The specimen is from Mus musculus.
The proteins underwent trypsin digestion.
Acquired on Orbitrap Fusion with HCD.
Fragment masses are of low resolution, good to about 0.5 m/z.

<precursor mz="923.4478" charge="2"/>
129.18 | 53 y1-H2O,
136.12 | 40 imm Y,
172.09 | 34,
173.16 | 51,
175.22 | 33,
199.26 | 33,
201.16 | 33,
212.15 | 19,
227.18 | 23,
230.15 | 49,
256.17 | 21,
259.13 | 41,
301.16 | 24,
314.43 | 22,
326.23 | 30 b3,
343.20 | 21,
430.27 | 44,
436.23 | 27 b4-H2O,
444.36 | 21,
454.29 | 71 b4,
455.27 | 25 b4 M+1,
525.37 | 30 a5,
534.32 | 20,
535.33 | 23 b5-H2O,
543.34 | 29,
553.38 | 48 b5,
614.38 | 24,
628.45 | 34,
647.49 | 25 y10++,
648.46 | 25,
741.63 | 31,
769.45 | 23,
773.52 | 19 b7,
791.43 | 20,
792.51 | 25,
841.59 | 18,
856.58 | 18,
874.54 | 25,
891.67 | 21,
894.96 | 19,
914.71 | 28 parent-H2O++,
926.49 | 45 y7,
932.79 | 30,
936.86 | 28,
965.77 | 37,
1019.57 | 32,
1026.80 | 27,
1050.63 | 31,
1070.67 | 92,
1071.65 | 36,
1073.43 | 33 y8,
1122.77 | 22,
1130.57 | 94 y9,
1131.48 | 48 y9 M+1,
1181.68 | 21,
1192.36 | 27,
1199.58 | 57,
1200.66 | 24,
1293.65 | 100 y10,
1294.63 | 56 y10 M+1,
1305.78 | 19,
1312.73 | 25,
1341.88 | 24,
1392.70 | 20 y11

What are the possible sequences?
(pyro)-QITQVYGFYDECLRK - secure

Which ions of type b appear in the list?
b3, b4, b5 and b7.